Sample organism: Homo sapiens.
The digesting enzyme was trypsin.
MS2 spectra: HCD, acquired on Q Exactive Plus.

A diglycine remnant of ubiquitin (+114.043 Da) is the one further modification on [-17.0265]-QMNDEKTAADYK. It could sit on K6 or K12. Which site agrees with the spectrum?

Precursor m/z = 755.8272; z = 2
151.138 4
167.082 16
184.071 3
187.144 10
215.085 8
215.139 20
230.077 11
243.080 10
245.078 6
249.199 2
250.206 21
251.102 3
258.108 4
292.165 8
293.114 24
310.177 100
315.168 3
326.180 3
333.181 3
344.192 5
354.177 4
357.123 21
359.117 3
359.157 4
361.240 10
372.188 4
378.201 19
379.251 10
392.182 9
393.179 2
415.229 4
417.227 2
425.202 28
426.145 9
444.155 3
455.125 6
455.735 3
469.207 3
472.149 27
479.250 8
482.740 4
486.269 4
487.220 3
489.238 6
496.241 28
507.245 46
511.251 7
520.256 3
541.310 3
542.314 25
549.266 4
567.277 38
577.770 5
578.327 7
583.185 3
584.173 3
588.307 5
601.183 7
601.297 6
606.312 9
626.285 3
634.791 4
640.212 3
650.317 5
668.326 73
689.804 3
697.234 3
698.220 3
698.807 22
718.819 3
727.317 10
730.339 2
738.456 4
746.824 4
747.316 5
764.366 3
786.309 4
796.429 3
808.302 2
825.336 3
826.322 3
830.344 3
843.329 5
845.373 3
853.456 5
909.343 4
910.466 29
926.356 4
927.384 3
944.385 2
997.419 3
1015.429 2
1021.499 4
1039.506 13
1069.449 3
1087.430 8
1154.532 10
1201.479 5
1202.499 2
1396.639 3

The site is K6, that is, [-17.0265]-QMNDEK[+114.0429]TAADYK. The modification must be on K6, not on K12, to fit y2 at 310.177, y5 at 567.277 and y6 at 668.326.

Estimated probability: 99%
Annotation:
y2 +YK 310.177
y3 +D 425.202
y4 +A 496.241
y5 +A 567.277
y6 +T 668.326
y7 +K[+114.0429] 910.466
y7++ 455.735
y8 +E 1039.506
y8++ 520.256
y9 +D 1154.532
y9++ 577.770
y10++ +N 634.791
b2 +[-17.0265]-QM 243.080
b3 +N 357.123
b4 +D 472.149
b6 +EK[+114.0429] 843.329
b7 +T 944.385
b10 +AAD 1201.479
y2-H2O 292.165
y5-H2O 549.266
y6-H2O 650.317
y8-H2O 1021.499
y8-H2O++ 511.251
b4-NH3 455.125
b5-H2O 583.185
a2 215.085
a4 444.155
precursor-H2O++ 746.824
precursor-NH3++ 747.316
int. ND 230.077
int. DE 245.078
int. AAD 258.108
int. K[+114.0429]T-H2O 326.180
int. K[+114.0429]T 344.192
int. EK[+114.0429]-H2O 354.177
int. TAAD 359.157
int. EK[+114.0429] 372.188
int. K[+114.0429]TA 415.229
int. K[+114.0429]TAA 486.269